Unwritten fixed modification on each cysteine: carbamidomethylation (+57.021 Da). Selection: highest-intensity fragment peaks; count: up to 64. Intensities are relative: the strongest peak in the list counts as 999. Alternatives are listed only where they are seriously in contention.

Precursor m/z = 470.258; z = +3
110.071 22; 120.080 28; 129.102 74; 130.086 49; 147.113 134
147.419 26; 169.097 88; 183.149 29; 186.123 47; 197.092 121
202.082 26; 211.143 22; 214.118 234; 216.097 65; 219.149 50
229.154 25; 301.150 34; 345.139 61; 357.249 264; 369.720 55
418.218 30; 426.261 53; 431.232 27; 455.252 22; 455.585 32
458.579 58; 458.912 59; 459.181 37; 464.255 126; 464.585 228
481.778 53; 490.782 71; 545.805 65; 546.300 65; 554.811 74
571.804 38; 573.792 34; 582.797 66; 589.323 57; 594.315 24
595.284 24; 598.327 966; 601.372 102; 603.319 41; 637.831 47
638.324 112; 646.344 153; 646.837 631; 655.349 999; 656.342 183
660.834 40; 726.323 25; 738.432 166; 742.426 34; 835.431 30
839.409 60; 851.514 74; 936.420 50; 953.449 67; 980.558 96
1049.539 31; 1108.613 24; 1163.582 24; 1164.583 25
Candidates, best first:
1. VNSQEIHMLPIK: high
Modified residues: none; Elemental formula: C62H105N17O18S; Calculated mass: 1407.7544 Da
Identified fragments: y(11)(2+) (655.349), y(10)(2+) (598.327), y(11)-NH3(2+) (646.837), y(3) (357.249), b(2) (214.118), precursor-NH3(3+) (464.585), y(6) (738.432), y(11)-H2O(2+) (646.344), y(1) (147.113), precursor-H2O(3+) (464.255), b(2)-NH3 (197.092), y(5) (601.372), y(8) (980.558), y(7) (851.514), y(9)(2+) (554.811), y(1)-H2O (129.102), y(8)(2+) (490.782), y(9)-H2O(2+) (545.805), y(9)-NH3(2+) (546.300), int(SQ) (216.097), int(SQE) (345.139), y(10)-H2O(2+) (589.323), y(6)(2+) (369.720), y(8)-H2O(2+) (481.778), y(7)(2+) (426.261), y(1)-NH3 (130.086), a(2) (186.123), int(NSQE) (459.181), b(3) (301.150), int(LP-CO) (183.149), int(NS) (202.082), y(9) (1108.613), int(LP) (211.143), immonium H (110.071)

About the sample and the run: Sample conditions: run type: standard. The fragmentation method was HCD. No biological sample was used; the peptides were synthesised.